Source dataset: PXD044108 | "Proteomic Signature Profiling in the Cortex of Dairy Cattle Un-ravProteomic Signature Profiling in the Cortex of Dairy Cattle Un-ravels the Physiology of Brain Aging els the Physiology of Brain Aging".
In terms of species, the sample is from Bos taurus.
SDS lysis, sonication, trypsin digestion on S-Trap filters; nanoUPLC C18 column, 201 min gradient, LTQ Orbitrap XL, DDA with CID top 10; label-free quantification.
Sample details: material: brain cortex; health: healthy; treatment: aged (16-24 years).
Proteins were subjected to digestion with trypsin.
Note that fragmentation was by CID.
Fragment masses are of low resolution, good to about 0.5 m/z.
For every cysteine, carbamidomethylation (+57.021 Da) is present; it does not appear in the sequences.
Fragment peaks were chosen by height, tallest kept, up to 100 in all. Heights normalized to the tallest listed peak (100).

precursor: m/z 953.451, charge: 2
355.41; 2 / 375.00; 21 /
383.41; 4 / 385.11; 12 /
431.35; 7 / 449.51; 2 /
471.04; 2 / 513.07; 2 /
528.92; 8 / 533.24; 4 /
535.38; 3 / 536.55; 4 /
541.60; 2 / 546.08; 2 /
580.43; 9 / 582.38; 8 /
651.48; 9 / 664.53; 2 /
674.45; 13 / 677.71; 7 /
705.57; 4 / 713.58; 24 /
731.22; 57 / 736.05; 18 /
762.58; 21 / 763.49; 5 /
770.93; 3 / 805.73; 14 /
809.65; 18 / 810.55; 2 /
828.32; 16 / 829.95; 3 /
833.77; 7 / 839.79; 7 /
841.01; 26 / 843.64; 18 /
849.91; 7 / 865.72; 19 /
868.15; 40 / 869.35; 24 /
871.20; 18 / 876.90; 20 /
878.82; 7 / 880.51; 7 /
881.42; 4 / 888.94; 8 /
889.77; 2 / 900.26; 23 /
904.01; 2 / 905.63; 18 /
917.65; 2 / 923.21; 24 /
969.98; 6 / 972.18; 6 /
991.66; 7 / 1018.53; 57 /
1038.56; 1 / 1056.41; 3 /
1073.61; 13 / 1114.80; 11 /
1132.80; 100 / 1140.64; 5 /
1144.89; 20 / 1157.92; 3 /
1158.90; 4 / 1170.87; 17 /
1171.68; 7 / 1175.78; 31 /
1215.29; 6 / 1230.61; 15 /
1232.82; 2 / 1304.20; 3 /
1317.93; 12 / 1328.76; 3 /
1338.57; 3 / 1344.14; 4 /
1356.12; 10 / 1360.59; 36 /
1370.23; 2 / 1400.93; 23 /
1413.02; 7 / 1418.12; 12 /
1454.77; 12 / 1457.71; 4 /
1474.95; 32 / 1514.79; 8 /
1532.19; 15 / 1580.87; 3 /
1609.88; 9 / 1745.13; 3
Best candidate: KGPGPGGPGGAGGAR(+0.98)GGAGGGPSGD, 0.90
Modifications: citrullination on R15
Molecular formula: C76H120N28O30
From protein: Neurogranin (NRGN, P35722)
Protein positions: 54-78
Labelled peaks: 731.22 is y10 | 1018.53 is b14 | 1360.59 is b18 | 1474.95 is b20 | 1175.78 is b15 | 762.58 is b10 | 375.00 is y4 | 674.45 is y9 | 1073.61 is y14 | 1514.79 is b21-NH3 | 763.49 is b10 isotope | 1457.71 is b20-NH3 | 705.57 is b9 | 533.24 is b7-H2O | 1338.57 is y18-NH3 | 1056.41 is y14-NH3 | 1232.82 is b16